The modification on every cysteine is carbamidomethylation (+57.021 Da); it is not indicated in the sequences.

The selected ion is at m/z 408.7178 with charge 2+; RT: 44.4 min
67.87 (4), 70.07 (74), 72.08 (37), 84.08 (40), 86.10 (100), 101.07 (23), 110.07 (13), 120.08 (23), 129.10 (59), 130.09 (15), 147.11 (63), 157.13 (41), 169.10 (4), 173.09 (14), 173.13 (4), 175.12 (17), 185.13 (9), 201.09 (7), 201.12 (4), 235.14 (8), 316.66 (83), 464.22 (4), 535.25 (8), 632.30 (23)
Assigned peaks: immonium P (70.07); immonium K-17 (84.08); immonium L/I (86.10); y(1)-18 (129.10); y(1)-17 (130.09); y(1) (147.11); a(2) (157.13); int. AP (169.10); b(2) (185.13); y(6)^2 (316.66); y(4) (464.22); y(5) (535.25); y(6) (632.30)
Proposed sequence: LAPAAMDK
Conf.: very strong, 98%
Next best: none
PTMs: none | Error: -0.1 ppm | Intensity explained: 77% | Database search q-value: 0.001 | Source protein: HTH-type transcriptional regulatory protein TyrR (phhR, Q88EH4) | Location: 408-415 | Precursor neutral mass: 815.421 Da

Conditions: Material from Pseudomonas putida KT2440 was analysed. The sample: strain: PaW85 (KT2440 isogenic); material: whole cells; genotype: rluA deletion; medium: M9 glucose + casamino acids; time: mid-log phase. Protease: trypsin. Instrument | LTQ Orbitrap XL.